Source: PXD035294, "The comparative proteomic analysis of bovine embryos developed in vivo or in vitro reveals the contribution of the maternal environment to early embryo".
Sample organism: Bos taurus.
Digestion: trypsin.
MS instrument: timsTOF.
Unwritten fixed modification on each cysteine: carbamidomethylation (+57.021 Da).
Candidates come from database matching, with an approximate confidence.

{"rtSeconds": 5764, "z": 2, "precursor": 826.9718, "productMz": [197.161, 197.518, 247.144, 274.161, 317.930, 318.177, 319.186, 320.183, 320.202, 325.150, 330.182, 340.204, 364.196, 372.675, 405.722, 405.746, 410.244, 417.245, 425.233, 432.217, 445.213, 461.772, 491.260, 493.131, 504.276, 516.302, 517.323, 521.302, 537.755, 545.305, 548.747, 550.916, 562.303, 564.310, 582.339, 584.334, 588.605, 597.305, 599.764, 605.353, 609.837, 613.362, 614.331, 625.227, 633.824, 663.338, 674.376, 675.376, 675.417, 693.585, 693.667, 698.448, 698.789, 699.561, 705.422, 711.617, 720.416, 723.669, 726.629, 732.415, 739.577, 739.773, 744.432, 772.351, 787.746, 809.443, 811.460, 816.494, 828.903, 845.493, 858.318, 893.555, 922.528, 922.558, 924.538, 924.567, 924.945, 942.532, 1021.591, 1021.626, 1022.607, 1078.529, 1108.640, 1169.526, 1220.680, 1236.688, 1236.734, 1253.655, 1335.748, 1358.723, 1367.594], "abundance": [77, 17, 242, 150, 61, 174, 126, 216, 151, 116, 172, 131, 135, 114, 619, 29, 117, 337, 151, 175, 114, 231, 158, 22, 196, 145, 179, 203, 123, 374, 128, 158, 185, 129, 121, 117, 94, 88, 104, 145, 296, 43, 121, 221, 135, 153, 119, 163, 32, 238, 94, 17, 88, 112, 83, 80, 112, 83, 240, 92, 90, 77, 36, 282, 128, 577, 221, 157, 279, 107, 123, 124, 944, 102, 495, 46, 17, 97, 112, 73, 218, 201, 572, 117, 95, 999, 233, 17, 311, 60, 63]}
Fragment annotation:
| m/z | ion |
|---|---|
| 809.443 | y7 |
| 922.528 | y8 +L |
| 461.772 | y8 2+ |
| 1021.591 | y9 +V |
| 1108.640 | y10 +S |
| 1236.688 | y11 +Q |
| 1335.748 | y12 +V |
| 318.177 | b3 +GIF |
| 417.245 | b4 +V |
| 545.305 | b5 +Q |
| 609.837 | y11-H2O 2+ |
| 614.331 | b6-H2O |
| 491.260 | internal PFFV |
| 663.338 | internal PFFVAT |
Candidate sequences:
  GIFVQSVLPFFVATK | 0.90
Chemical formula: C82H125N17O19
Theoretical neutral mass: 1651.9338 Da
Protein: Very-long-chain 3-oxoacyl-CoA reductase (HSD17B12, F6RBM0)
Protein positions: 282-296
Protein's organism: Bos taurus
Neutral mass: 1651.929 Da